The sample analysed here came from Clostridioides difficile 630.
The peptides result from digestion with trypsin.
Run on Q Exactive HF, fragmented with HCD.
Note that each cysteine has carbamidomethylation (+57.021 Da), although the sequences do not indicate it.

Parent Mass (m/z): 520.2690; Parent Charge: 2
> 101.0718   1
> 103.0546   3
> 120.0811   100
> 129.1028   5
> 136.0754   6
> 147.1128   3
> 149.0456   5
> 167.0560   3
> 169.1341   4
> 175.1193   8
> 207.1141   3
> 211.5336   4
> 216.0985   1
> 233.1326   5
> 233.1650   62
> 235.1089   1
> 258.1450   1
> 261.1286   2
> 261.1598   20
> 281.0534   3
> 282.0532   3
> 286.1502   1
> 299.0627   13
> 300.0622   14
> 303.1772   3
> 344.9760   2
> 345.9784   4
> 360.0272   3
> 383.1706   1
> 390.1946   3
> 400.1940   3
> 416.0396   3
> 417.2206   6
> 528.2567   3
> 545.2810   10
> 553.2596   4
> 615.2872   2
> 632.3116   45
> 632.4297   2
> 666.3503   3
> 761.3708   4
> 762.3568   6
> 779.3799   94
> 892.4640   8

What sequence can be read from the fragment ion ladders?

The precursor at m/z 520.2690, charge 2+, has a neutral mass of 1038.523 Da.

y ions: C-terminus first, starting mass water plus a proton (19.018):
y1 175.1193: +156.1015 = R
y2 303.1772: +128.0579 = Q
y3 417.2206: +114.0434 = N
y4 545.2810: +128.0604 = Q
y5 632.3116: +87.0306 = S
y6 779.3799: +147.0683 = F
y7 892.4640: +113.0841 = L/I
MH+ exceeds the last y ion by 147.07, corresponding to F

The sequence assigned to this spectrum is FLFSQNQR, and its computed mass is 1038.525 Da. The mass differences alone cannot distinguish L from I.

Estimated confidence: confident, 99%
Fragment matches: 120.08 is F immonium, 779.38 is y6, 233.17 is a2, 632.31 is y5, 261.16 is b2, 545.28 is y4, 175.12 is y1, 892.46 is y7, 417.22 is y3, 762.36 is y6-NH3, 761.37 is y6-H2O, 528.26 is y4-NH3, 400.19 is y3-NH3, 390.19 is y6^2, 207.11 is internal FS-CO, 303.18 is y2, 615.29 is y5-NH3, 286.15 is y2-NH3, 101.07 is Q immonium, 216.10 is internal SQ, 235.11 is internal FS